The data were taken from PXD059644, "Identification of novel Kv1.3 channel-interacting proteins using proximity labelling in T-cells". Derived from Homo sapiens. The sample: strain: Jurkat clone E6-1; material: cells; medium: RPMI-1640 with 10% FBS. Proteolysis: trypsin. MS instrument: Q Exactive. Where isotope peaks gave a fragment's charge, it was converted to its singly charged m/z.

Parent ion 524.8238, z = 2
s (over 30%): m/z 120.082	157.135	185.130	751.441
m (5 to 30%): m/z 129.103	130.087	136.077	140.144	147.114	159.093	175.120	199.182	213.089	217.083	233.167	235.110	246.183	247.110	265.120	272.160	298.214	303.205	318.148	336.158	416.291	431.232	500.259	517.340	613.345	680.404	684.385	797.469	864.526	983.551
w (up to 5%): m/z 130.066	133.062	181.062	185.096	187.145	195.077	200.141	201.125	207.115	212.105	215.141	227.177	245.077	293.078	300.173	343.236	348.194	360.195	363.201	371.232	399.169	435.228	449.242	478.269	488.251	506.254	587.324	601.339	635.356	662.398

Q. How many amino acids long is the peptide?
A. 10 residues in total.

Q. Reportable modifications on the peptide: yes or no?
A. Negative.

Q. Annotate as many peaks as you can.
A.
- 147.114: y(1) +K
- 246.183: y(2) +V
- 303.205: y(3) +G
- 416.291: y(4) +L
- 517.340: y(5) +T
- 680.404: y(6) +Y
- 751.441: y(7) +A
- 864.526: y(8) +L
- 185.130: b(2) +AL
- 298.214: b(3) +L
- 129.103: y(1)-H2O
- 130.087: y(1)-NH3
- 662.398: y(6)-H2O
- 157.135: a(2)
- 187.145: TL-CO internal
- 199.182: LL-CO internal
- 207.115: AY-CO internal
- 215.141: TL internal
- 227.177: LL internal
- 235.110: AY internal
- 247.110: YT-H2O internal
- 265.120: YT internal
- 318.148: AYT-H2O internal
- 336.158: AYT internal
- 348.194: LAY internal
- 371.232: TLGV internal
- 435.228: YTLG internal
- 449.242: LAYT internal
- 136.077: immonium Y

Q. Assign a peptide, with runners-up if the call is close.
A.
- ALLAYTLGVK - 0.99